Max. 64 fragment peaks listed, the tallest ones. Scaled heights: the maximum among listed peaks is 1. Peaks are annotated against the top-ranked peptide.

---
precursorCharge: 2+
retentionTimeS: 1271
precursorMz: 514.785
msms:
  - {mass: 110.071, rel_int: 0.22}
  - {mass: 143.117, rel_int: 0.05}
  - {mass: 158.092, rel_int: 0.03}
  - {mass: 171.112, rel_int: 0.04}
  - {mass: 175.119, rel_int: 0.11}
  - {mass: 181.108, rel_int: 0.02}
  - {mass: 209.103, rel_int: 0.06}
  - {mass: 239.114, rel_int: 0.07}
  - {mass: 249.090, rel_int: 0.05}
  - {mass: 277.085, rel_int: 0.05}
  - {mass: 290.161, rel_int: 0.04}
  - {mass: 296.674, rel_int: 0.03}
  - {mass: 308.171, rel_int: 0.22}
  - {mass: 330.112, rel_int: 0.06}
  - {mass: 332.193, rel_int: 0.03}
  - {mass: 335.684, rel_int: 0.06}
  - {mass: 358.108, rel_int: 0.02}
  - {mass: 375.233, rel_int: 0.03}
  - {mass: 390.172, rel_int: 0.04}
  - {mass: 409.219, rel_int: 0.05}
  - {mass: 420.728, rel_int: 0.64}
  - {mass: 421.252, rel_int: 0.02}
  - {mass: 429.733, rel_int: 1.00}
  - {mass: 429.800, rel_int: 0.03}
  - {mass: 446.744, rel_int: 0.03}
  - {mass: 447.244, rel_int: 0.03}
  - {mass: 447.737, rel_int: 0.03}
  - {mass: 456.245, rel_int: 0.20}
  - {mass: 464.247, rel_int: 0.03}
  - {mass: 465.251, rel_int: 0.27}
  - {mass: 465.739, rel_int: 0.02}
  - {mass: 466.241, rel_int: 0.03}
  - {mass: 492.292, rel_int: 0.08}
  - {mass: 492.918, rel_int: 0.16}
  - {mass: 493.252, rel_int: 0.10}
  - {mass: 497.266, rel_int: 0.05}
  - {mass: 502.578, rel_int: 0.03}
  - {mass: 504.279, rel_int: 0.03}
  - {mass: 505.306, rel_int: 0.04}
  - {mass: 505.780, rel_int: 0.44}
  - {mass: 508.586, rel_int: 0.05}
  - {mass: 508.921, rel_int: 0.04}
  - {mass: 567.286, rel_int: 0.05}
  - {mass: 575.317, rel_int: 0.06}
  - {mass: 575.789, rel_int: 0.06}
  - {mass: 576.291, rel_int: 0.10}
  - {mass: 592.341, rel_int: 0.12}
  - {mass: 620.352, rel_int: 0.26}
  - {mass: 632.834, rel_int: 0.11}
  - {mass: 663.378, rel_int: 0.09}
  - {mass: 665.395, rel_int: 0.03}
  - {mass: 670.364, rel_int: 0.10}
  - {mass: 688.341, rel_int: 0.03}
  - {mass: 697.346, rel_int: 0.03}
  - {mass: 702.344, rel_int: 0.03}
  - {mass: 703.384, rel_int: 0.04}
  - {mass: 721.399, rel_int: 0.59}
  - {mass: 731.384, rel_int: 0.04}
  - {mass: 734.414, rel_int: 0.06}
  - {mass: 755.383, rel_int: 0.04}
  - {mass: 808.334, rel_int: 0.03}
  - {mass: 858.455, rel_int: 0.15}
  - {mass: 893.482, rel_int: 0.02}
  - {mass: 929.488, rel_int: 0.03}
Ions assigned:
429.733,y7++
420.728,y7-H2O++
721.399,y6
505.780,precursor-H2O++
465.251,y8++
620.352,y5
308.171,b3
110.071,imm H
456.245,y8-H2O++
858.455,y7
175.119,y1
492.292,y4
239.114,internal-HT
209.103,internal-AH
143.117,a2
409.219,b4
171.112,b2
755.383,b7
703.384,y6-H2O
290.161,b3-H2O
929.488,y8
158.092,y1-NH3
421.252,y3
181.108,internal-AH-CO
Candidate peptides:
#1 VAHTQAFVR - 99%
Molecular formula: C46H73N15O12
Calculated mass: 1027.5563 Da
Cleavages seen: 8 of 8
Protein match: BY PROTMAP: gi|647402794|emb|CDR48995.1| RHTO0S22e00870g1_1 [Rhodosporidium toruloides] (FGENESH: predicted gene_15.176, A0A0K3CN26)
Precursor neutral mass: 1027.555 Da
Another precursor seems to contribute: M[+15.9949]ELEESAAASTTRK (3+), giving b2 277.085, y4 505.306, y5 592.341, y6 663.378, y7 734.414

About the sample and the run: The study's record names Yarrowia lipolytica and Rhodotorula toruloides. Enzymatic digestion was performed using trypsin. Precursors were fragmented using HCD.